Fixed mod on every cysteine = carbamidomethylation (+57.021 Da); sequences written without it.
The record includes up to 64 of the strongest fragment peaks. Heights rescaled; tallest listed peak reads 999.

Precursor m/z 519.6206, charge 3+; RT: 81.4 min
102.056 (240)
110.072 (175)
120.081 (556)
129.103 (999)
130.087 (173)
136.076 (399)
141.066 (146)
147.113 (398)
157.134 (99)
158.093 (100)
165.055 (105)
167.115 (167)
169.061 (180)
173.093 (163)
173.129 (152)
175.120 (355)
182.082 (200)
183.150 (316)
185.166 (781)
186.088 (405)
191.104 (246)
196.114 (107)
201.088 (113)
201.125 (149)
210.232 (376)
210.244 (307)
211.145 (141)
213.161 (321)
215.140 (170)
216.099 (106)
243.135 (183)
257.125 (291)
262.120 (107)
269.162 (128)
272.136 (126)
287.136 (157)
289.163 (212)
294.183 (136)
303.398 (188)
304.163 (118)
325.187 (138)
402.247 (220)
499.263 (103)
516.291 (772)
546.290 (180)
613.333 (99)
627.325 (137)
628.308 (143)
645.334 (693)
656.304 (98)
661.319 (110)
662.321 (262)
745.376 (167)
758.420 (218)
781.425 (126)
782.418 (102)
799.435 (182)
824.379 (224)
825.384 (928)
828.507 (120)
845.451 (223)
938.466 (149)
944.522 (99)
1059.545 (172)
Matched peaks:
ion	m/z
y1 +R	175.12
y2 +N	289.16
y3 +I	402.25
y4 +N	516.29
y5 +E	645.33
y6 +L	758.42
y7 +S	845.45
y8 +V	944.52
y9 +D	1059.55
b2 +AN	186.09
b3 +A	257.13
b6 +IKD	613.33
b8 +VS	799.44
y2-NH3	272.14
y4-NH3	499.26
y5-H2O	627.33
y5-NH3	628.31
b2-NH3	169.06
b8-H2O	781.43
a2	158.09
E immonium	102.06
Interpretation: ANAIKDVSLENINR
Confidence: confident
Alternatives: none in contention
PTMs: none; Molecular formula: C65H113N21O23; Monoisotopic mass: 1555.8318 Da; Precursor error: +5.2 ppm; Intensity explained: 33%; Bonds covered: 11 of 13; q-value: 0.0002; Residues whose order the peaks leave open: A1-N2, I4-K5

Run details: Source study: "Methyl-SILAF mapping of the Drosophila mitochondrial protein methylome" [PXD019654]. Derived from Drosophila melanogaster. The protease here was trypsin. Dissociation method: HCD.